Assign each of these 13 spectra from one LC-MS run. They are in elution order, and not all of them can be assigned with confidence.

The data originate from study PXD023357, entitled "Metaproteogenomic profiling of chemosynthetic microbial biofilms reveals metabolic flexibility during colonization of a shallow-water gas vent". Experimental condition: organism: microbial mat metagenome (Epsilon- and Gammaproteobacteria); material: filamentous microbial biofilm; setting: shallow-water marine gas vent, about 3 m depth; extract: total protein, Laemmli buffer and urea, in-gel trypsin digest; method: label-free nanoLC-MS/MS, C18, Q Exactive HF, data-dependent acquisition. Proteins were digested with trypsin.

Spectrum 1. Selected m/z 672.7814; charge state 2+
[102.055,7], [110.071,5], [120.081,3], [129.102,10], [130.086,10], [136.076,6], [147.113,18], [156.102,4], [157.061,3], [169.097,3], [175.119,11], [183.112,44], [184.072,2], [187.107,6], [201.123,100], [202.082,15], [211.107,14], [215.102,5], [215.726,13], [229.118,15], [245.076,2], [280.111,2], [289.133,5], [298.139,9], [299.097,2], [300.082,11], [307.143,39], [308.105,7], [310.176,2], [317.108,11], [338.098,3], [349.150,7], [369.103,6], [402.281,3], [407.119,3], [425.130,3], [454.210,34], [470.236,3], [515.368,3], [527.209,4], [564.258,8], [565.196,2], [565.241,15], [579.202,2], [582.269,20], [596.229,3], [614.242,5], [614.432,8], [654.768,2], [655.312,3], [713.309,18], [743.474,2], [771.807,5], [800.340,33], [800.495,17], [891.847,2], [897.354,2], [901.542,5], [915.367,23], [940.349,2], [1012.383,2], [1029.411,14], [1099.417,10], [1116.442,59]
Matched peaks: 147.11 [y1 +K], 307.14 [y2 +C(cam)], 454.21 [y3 +F], 582.27 [y4 +Q], 713.31 [y5 +M], 800.34 [y6 +S], 915.37 [y7 +D], 1029.41 [y8 +N], 1116.44 [y9 +S], 229.12 [b2 +EV], 129.10 [y1-H2O], 130.09 [y1-NH3], 289.13 [y2-H2O], 564.26 [y4-H2O], 565.24 [y4-NH3], 897.35 [y7-H2O], 1012.38 [y8-NH3], 1099.42 [y9-NH3], 211.11 [b2-H2O], 298.14 [b3-H2O], 527.21 [b5-H2O], 614.24 [b6-H2O], 102.06 [a1], 201.12 [a2], 169.10 [internal-VS-H2O], 184.07 [internal-SN-H2O], 187.11 [internal-VS], 202.08 [internal-SN], 280.11 [internal-FC(cam)-CO], 299.10 [internal-SND-H2O], 308.11 [internal-FC(cam)], 317.11 [internal-SND], 120.08 [Imm-F]
What it could be:
1) EVSNDSMQFC(cam)K (confidence 0.99)
Mods: carbamidomethylation on C10; Theoretical neutral mass: 1343.5486 Da; Error: -0.3 ppm; Backbone bonds with an ion: 9 of 10; Precursor neutral mass: 1343.548 Da

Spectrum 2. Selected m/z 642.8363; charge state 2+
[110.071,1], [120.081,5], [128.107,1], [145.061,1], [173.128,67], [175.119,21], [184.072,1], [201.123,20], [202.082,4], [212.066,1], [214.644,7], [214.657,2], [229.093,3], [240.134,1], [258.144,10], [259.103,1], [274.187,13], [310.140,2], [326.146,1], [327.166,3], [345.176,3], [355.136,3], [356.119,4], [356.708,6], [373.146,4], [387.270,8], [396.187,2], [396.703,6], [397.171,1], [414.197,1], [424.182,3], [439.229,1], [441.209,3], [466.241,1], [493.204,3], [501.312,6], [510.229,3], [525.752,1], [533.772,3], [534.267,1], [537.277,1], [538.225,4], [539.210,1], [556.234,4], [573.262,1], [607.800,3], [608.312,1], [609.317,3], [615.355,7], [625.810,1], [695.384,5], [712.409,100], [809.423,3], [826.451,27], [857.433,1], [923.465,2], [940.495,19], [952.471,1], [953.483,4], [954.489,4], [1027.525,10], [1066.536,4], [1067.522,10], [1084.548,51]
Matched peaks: 175.12 [y1 +R], 274.19 [y2 +V], 387.27 [y3 +L], 501.31 [y4 +N], 615.36 [y5 +N], 712.41 [y6 +P], 356.71 [y6(2+)], 826.45 [y7 +N], 940.50 [y8 +N], 1027.53 [y9 +S], 1084.55 [y10 +G], 201.12 [b2 +SL], 258.14 [b3 +G], 345.18 [b4 +S], 573.26 [b6 +NN], 695.38 [y6-NH3], 809.42 [y7-NH3], 923.47 [y8-NH3], 1066.54 [y10-H2O], 1067.52 [y10-NH3], 533.77 [y10-H2O(2+)], 534.27 [y10-NH3(2+)], 240.13 [b3-H2O], 327.17 [b4-H2O], 441.21 [b5-H2O], 556.23 [b6-NH3], 173.13 [a2], 145.06 [internal-GS], 184.07 [internal-SN-H2O], 202.08 [internal-SN], 229.09 [internal-NN], 259.10 [internal-GSN], 326.15 [internal-NNP], 373.15 [internal-GSNN], 439.23 [internal-PNNL]
What it could be:
1) SLGSNNPNNLVR (confidence 0.80)
2) SIGSNNPNNLVR (confidence 0.20)
Leucine and isoleucine cannot be told apart here.
Precursor neutral mass: 1283.658 Da

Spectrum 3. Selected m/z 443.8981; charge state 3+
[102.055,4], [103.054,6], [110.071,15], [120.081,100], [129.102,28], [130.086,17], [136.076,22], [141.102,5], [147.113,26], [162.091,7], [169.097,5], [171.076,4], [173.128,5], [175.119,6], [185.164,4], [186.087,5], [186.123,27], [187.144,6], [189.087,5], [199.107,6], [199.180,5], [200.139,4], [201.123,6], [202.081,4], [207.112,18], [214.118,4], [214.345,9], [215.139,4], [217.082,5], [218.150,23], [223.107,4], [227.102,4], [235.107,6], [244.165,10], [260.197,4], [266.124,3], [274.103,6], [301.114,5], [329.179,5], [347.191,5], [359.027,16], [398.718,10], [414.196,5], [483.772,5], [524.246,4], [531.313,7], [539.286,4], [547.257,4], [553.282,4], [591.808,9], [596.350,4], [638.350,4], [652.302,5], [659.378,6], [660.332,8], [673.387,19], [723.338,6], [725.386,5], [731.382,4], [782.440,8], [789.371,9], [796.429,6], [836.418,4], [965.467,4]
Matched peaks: 147.11 [y1 +K], 218.15 [y2 +A], 347.19 [y3 +E], 531.31 [y5 +AI], 796.43 [y7 +HQ], 398.72 [y7(2+)], 483.77 [y9(2+) +GL], 591.81 [y11(2+) +SE], 235.11 [b2 +FS], 129.10 [y1-H2O], 130.09 [y1-NH3], 200.14 [y2-H2O], 201.12 [y2-NH3], 329.18 [y3-H2O], 539.29 [y10-H2O(2+)], 207.11 [a2], 189.09 [internal-SE-CO], 217.08 [internal-SE], 266.12 [internal-HQ], 274.10 [internal-SEG], 102.06 [Imm-E], 110.07 [Imm-H], 120.08 [Imm-F]
What it could be:
1) FSEGLHQAIEAK (confidence 0.55)
2) FSEGLHQALEAK (confidence 0.45)
Leucine and isoleucine cannot be told apart here.
Precursor neutral mass: 1328.672 Da

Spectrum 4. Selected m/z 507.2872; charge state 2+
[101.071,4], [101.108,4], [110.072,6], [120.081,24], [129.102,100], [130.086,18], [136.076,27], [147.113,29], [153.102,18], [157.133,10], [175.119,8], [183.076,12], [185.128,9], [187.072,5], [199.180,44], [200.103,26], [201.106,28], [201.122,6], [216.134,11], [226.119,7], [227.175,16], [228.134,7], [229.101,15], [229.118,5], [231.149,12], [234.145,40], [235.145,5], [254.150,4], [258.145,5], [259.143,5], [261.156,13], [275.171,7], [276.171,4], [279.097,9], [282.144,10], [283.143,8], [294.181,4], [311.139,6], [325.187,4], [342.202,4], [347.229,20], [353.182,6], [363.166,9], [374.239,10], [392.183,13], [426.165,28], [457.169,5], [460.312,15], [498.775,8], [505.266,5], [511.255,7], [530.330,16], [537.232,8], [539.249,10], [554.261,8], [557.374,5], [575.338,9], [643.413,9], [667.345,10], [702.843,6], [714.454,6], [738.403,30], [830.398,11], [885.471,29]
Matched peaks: 147.11 [y1 +K], 234.15 [y2 +S], 347.23 [y3 +L], 460.31 [y4 +I], 575.34 [y5 +D], 738.40 [y6 +Y], 885.47 [y7 +F], 276.17 [b2 +KF], 554.26 [b4 +YD], 667.35 [b5 +I], 129.10 [y1-H2O], 130.09 [y1-NH3], 216.13 [y2-H2O], 259.14 [b2-NH3], 537.23 [b4-NH3], 101.11 [a1], 498.78 [prec-NH3(2+)], 342.20 [internal-DIL], 392.18 [internal-YDI], 426.17 [internal-FYD], 505.27 [internal-YDIL], 539.25 [internal-FYDI], 120.08 [Imm-F], 136.08 [Imm-Y]
What it could be:
1) KFYDILSK (confidence 0.99)
Mods: none; Theoretical neutral mass: 1012.5593 Da; Error: +0.5 ppm; Backbone bonds with an ion: 7 of 7; Precursor neutral mass: 1012.560 Da

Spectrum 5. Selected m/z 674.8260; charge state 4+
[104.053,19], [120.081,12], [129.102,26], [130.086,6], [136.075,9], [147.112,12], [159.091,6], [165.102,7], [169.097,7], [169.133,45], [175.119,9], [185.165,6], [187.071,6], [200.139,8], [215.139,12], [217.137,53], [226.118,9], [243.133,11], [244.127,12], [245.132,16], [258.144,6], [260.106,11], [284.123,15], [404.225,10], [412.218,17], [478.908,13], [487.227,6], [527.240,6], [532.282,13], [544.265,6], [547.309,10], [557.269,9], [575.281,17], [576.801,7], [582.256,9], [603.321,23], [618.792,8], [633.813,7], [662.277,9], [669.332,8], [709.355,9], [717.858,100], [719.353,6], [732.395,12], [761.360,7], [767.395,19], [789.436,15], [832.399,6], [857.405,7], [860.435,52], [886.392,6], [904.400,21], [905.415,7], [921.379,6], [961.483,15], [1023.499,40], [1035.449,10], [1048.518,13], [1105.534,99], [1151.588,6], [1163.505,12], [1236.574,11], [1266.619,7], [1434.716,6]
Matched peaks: 175.12 [y1 +R], 404.23 [y3 +TQ], 532.28 [y4 +Q], 603.32 [y5 +A], 860.44 [y7 +WA], 1023.50 [y8 +Y], 1151.59 [y9 +K], 1266.62 [y10 +D], 633.81 [y10(2+)], 669.33 [y11(2+) +A], 1434.72 [y12 +P], 717.86 [y12(2+)], 478.91 [y12(3+)], 767.40 [y13(2+) +V], 243.13 [b2 +IE], 904.40 [b8], 1035.45 [b9 +M], 1163.51 [b10 +Q], 582.26 [b10(2+)], 886.39 [b8-H2O], 215.14 [a2], 169.10 [internal-PA], 187.07 [internal-GE], 244.13 [internal-KD], 258.14 [internal-EK], 260.11 [internal-MQ], 284.12 [internal-PAD], 412.22 [internal-PADK], 575.28 [internal-PADKY], 761.36 [internal-PADKYW], 104.05 [Imm-M], 136.08 [Imm-Y], 159.09 [Imm-W]
What it could be:
1) IEKDTMGEMQVPADKYWAAQTQR (confidence 0.99)
Mods: none; Theoretical neutral mass: 2695.2734 Da; Error: +0.5 ppm; Backbone bonds with an ion: 14 of 22; Precursor neutral mass: 2695.275 Da

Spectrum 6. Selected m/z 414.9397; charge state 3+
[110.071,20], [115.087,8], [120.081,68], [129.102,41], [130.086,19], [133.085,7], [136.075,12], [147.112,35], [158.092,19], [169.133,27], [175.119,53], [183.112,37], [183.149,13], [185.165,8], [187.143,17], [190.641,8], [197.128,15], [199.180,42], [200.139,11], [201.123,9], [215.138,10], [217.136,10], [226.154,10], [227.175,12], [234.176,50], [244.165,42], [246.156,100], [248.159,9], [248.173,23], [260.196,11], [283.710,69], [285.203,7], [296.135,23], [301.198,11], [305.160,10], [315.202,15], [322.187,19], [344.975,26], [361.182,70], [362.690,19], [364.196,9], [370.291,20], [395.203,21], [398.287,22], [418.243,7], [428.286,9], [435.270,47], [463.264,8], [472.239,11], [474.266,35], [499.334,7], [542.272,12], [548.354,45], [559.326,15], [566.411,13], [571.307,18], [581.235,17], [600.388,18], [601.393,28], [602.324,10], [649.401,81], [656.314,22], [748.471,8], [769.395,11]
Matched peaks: 175.12 [y1 +R], 322.19 [y2 +F], 435.27 [y3 +L], 548.35 [y4 +I], 649.40 [y5 +T], 748.47 [y6 +V], 285.20 [b2 +RK], 398.29 [b3 +I], 248.17 [b4(2+) +P], 158.09 [y1-NH3], 305.16 [y2-NH3], 418.24 [y3-NH3], 190.64 [b3-H2O(2+)], 370.29 [a3], 120.08 [Imm-F]
What it could be:
1) RKIPVTILFR (confidence 0.99)
Mods: none; Theoretical neutral mass: 1241.7972 Da; Error: +0.0 ppm; Backbone bonds with an ion: 8 of 9; Precursor neutral mass: 1241.797 Da

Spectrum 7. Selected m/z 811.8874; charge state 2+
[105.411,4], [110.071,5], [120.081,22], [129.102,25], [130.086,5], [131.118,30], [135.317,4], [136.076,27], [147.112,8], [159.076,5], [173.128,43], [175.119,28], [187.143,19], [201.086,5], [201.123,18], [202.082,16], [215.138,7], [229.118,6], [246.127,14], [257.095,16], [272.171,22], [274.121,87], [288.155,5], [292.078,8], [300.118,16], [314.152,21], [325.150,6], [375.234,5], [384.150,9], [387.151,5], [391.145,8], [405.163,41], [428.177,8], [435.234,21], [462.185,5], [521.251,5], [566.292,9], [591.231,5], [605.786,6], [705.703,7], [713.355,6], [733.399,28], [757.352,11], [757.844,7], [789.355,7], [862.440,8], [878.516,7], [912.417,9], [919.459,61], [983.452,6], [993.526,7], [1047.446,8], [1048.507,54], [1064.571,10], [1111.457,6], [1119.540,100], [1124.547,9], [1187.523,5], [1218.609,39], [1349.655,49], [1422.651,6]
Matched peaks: 175.12 [y1 +R], 272.17 [y2 +P], 435.23 [y3 +Y], 733.40 [y6 +ANI], 862.44 [y7 +E], 919.46 [y8 +G], 1048.51 [y9 +E], 1119.54 [y10 +A], 1218.61 [y11 +V], 1349.66 [y12 +M], 274.12 [b2 +LC(cam)], 405.16 [b3 +M], 387.15 [b3-H2O], 246.13 [a2], 201.09 [internal-AE], 292.08 [internal-C(cam)M], 391.15 [internal-C(cam)MV], 462.19 [internal-C(cam)MVA], 136.08 [Imm-Y]
What it could be:
1) LC(cam)MVAEGEANIYPR (confidence 0.99)
Mods: carbamidomethylation on C2; Theoretical neutral mass: 1621.7592 Da; Error: +0.6 ppm; Backbone bonds with an ion: 10 of 13; Precursor neutral mass: 1621.760 Da

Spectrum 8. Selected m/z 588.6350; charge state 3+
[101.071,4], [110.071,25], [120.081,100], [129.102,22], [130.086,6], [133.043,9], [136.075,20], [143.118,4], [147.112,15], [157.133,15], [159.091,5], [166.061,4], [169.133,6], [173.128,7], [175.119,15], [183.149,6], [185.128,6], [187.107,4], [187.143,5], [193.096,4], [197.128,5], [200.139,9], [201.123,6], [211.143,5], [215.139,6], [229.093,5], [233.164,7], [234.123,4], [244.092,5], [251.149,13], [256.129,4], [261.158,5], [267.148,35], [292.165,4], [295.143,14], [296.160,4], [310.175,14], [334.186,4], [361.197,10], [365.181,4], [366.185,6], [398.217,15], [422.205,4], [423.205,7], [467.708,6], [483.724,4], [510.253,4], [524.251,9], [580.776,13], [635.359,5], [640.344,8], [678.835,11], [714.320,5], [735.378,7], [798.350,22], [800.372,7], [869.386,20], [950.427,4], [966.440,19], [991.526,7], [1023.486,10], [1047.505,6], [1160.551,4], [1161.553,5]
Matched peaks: 147.11 [y1 +K], 310.18 [y2 +Y], 1023.49 [y8], 1160.55 [y9 +H], 580.78 [y9(2+)], 678.84 [y11(2+) +PV], 735.38 [y12(2+) +L], 295.14 [b2 +FF], 129.10 [y1-H2O], 130.09 [y1-NH3], 292.17 [y2-H2O], 267.15 [a2], 169.13 [internal-PV-CO], 183.15 [internal-LP-CO], 197.13 [internal-PV], 211.14 [internal-LP], 233.16 [internal-FL-CO], 251.15 [internal-HI], 261.16 [internal-FL], 334.19 [internal-PVH], 110.07 [Imm-H], 120.08 [Imm-F], 136.08 [Imm-Y], 1161.55 [y9+i]
What it could be:
1) FFLPVHGEYNHIYK (confidence 0.90)
Mods: none; Theoretical neutral mass: 1762.8831 Da; Error: +0.0 ppm; Backbone bonds with an ion: 6 of 13; Precursor neutral mass: 1762.883 Da

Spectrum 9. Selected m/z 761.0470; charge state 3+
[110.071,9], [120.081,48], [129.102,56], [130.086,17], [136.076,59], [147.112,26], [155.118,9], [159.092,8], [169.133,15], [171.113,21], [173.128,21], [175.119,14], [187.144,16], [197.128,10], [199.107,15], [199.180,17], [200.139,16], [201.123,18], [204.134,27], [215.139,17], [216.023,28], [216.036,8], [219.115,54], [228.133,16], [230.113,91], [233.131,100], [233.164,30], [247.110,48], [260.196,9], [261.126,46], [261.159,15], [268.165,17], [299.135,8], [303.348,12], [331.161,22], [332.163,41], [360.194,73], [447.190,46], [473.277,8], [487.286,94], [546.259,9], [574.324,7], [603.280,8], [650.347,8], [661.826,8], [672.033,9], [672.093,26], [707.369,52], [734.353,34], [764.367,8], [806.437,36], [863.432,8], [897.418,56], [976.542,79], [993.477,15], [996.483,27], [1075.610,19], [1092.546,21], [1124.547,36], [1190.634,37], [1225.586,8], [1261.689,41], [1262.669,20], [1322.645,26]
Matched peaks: 147.11 [y1 +K], 260.20 [y2 +L], 734.35 [y6], 897.42 [y7 +Y], 996.48 [y8 +V], 1124.55 [y10 +GA], 1225.59 [y11 +T], 1322.65 [y12 +P], 661.83 [y12(2+)], 261.13 [b2 +M(ox)L], 360.19 [b3 +V], 473.28 [b4 +L], 574.32 [b5 +T], 129.10 [y1-H2O], 130.09 [y1-NH3], 197.13 [b2-CH4SO], 233.13 [a2], 228.13 [internal-GAV], 230.11 [internal-TGA], 299.14 [internal-PSN], 136.08 [Imm-Y]
What it could be:
1) M(ox)LVLTSPSNPTGAVYSEEELK (confidence 0.99)
Mods: oxidation on M1; Theoretical neutral mass: 2280.1195 Da; Error: -0.2 ppm; Backbone bonds with an ion: 12 of 20; Precursor neutral mass: 2280.119 Da
Probable second peptide in the scan: M(ox)IADVGLVGYPSVGK, 2+, precursor 761.40. Ions: 204.13 [y2], 332.16 [b3], 447.19 [b4], 487.29 [y5], 546.26 [b5], 603.28 [b6], 650.35 [y6], 707.37 [y7], 806.44 [y8], 976.54 [y10], 1075.61 [y11], 1190.63 [y12]

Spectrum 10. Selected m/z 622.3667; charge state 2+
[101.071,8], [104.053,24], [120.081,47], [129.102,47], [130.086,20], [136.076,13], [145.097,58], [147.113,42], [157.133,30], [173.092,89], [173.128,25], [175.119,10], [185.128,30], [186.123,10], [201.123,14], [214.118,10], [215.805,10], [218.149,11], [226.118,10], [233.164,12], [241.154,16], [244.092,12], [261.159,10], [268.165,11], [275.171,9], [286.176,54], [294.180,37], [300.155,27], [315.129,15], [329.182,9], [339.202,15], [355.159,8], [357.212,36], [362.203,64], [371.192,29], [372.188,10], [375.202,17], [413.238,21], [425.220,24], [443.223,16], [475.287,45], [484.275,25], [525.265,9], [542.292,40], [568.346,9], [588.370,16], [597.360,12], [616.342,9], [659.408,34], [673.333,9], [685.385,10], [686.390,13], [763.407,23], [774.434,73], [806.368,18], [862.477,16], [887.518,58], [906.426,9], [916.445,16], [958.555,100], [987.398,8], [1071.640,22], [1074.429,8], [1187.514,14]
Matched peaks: 147.11 [y1 +K], 275.17 [y2 +Q], 362.20 [y3 +S], 475.29 [y4 +I], 588.37 [y5 +I], 659.41 [y6 +A], 774.43 [y7 +D], 887.52 [y8 +I], 958.56 [y9 +A], 1071.64 [y10 +I], 173.09 [b2 +TA], 286.18 [b3 +I], 357.21 [b4 +A], 129.10 [y1-H2O], 130.09 [y1-NH3], 268.17 [b3-H2O], 339.20 [b4-H2O], 145.10 [a2], 157.13 [internal-AI-CO], 173.13 [internal-IS-CO], 185.13 [internal-AI], 201.12 [internal-IS], 300.16 [internal-AID], 329.18 [internal-ISQ], 371.19 [internal-AIDA], 413.24 [internal-IAID], 101.07 [Imm-Q]
What it could be:
1) TAIAIDAIISQK (confidence 0.99)
Mods: none; Theoretical neutral mass: 1242.7184 Da; Error: +0.4 ppm; Backbone bonds with an ion: 10 of 11; Precursor neutral mass: 1242.719 Da

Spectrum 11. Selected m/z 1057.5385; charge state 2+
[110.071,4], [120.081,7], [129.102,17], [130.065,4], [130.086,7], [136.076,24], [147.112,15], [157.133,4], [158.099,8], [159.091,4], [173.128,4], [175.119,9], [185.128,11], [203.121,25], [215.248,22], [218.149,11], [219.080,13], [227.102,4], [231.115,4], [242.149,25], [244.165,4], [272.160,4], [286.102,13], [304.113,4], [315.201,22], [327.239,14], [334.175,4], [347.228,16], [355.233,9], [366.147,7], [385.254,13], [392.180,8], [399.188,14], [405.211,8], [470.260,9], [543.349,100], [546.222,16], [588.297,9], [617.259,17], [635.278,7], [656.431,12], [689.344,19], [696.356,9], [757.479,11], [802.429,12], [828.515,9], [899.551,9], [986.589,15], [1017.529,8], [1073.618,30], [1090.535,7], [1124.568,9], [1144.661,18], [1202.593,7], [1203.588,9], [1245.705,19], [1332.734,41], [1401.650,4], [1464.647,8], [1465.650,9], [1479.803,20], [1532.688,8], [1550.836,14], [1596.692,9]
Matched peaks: 147.11 [y1 +K], 347.23 [y3 +SL], 543.35 [y5 +PV], 656.43 [y6 +L], 757.48 [y7 +T], 828.52 [y8 +A], 899.55 [y9 +A], 986.59 [y10 +S], 1073.62 [y11 +S], 1144.66 [y12 +A], 1245.71 [y13 +T], 1332.73 [y14 +S], 1479.80 [y15 +F], 1550.84 [y16 +A], 304.11 [b3 +ESS], 129.10 [y1-H2O], 130.09 [y1-NH3], 286.10 [b3-H2O], 399.19 [b4-H2O], 546.22 [b5-H2O], 617.26 [b6-H2O], 219.08 [internal-M(ox)A], 366.15 [internal-M(ox)AF], 120.08 [Imm-F]
What it could be:
1) ESSIM(ox)AFSTASSAATLPVSLK (confidence 0.99)
Mods: oxidation on M5; Theoretical neutral mass: 2113.0613 Da; Error: +0.5 ppm; Backbone bonds with an ion: 15 of 20; Precursor neutral mass: 2113.062 Da

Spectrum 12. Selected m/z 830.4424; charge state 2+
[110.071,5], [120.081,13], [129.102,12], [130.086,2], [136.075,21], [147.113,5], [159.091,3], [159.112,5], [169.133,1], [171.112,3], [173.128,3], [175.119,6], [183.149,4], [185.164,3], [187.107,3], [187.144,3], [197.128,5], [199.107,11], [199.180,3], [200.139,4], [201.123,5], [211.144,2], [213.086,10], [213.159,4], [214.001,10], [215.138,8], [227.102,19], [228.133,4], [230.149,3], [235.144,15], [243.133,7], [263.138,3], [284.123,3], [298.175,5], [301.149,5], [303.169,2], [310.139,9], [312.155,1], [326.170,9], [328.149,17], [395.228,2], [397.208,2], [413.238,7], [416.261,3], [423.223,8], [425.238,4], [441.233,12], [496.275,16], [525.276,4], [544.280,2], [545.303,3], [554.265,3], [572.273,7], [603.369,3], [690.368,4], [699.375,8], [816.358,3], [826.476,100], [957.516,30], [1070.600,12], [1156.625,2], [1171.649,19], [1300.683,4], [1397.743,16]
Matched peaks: 175.12 [y1 +R], 416.26 [y3 +QL], 545.30 [y4 +E], 826.48 [y7 +PAL], 957.52 [y8 +M], 1070.60 [y9 +L], 1171.65 [y10 +T], 1300.68 [y11 +E], 1397.74 [y12 +P], 699.38 [y12(2+)], 263.14 [b2 +YV], 690.37 [y12-H2O(2+)], 572.27 [b5-H2O], 235.14 [a2], 169.13 [internal-VP-CO], 187.14 [internal-TL-CO], 197.13 [internal-VP], 199.11 [internal-PE-CO], 215.14 [internal-TL], 227.10 [internal-PE], 243.13 [internal-LE], 310.14 [internal-PET-H2O], 326.17 [internal-VPE], 328.15 [internal-PET], 441.23 [internal-PETL], 136.08 [Imm-Y]
What it could be:
1) YVPETLMPALEQLR (confidence 0.99)
Mods: none; Theoretical neutral mass: 1658.8702 Da; Error: +0.0 ppm; Backbone bonds with an ion: 9 of 13; Precursor neutral mass: 1658.870 Da

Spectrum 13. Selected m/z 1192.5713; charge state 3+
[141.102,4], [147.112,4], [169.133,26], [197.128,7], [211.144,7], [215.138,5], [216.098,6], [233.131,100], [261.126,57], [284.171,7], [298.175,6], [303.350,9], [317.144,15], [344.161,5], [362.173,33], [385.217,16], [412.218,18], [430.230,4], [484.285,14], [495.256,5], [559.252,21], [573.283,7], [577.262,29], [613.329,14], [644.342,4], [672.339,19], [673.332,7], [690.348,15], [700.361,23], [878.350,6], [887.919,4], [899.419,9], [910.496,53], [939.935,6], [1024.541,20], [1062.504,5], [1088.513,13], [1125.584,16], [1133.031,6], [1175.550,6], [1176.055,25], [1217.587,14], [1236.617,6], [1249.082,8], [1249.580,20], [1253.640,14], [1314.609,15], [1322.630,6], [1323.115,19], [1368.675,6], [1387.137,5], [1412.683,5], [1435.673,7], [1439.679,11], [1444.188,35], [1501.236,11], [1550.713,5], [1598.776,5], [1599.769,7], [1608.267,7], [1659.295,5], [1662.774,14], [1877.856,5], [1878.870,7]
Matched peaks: 147.11 [y1 +K], 284.17 [y2 +H], 385.22 [y3 +T], 484.29 [y4 +V], 613.33 [y5 +E], 700.36 [y6 +S], 910.50 [y8 +PL], 1024.54 [y9 +N], 1125.58 [y10 +T], 1253.64 [y11 +Q], 1368.68 [y12 +D], 1662.77 [y14 +FM(ox)], 1877.86 [y16 +SQ], 1088.51 [y19(2+) +GQL], 1175.55 [y21(2+) +SS], 1249.08 [y22(2+) +F], 1387.14 [y24(2+) +EF], 261.13 [b2 +M(ox)I], 362.17 [b3 +T], 577.26 [b5 +NT], 690.35 [b6 +I], 1236.62 [y11-NH3], 1598.78 [y14-CH4SO], 197.13 [b2-CH4SO], 298.18 [b3-CH4SO], 344.16 [b3-H2O], 412.22 [b4-CH4SO], 559.25 [b5-H2O], 672.34 [b6-H2O], 1439.68 [b13-H2O], 233.13 [a2], 211.14 [internal-PL], 215.14 [internal-IT], 216.10 [internal-TN], 317.14 [internal-TNT], 430.23 [internal-ITNT], 1249.58 [y22(2+)+i], 1599.77 [y14-CH4SO+i], 1878.87 [y16+i]
What it could be:
1) M(ox)ITNTILEFFSSGQLSQFM(ox)DQTNPLSEVTHK (confidence 0.99)
Mods: oxidation on M1 and oxidation on M19; Theoretical neutral mass: 3574.6960 Da; Error: -1.1 ppm; Backbone bonds with an ion: 21 of 30; Precursor neutral mass: 3574.692 Da